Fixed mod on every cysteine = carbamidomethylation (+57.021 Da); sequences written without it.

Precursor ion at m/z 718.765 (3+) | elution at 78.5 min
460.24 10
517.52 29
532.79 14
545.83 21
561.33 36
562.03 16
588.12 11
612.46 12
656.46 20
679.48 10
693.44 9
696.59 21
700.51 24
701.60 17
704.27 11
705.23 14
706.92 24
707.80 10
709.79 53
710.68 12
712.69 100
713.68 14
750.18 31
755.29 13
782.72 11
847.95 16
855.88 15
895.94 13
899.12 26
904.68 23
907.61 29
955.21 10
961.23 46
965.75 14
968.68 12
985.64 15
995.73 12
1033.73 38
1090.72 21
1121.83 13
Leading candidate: ALGVDTVPVLVGPVTYLLLSK [90%]
PTMs: none; Elemental formula: C102H172N22O28; Calculated mass: 2153.2711 Da; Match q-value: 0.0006; Measured neutral mass: 2153.273 Da
Identified fragments: y4 460.24, y9 1033.73, y9++ 517.52, y10 1090.72, y10++ 545.83, y14++ 750.18, y17++ 907.61, y19++ 985.64, b7 656.46, b10 965.75, b11++ 532.79, b12 1121.83, b12++ 561.33, b15++ 709.79, b17++ 847.95, b18++ 904.68, b19++ 961.23, b16-H2O++ 782.72, b20-H2O++ 995.73, precursor-H2O+++ 712.69

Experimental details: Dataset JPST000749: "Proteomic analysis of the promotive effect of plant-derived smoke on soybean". Experimental condition: organism: Glycine max (soybean). Proteolysis was carried out with trypsin. Instrument used: LTQ Orbitrap. MS2 resolution: low (0.5 m/z tolerance).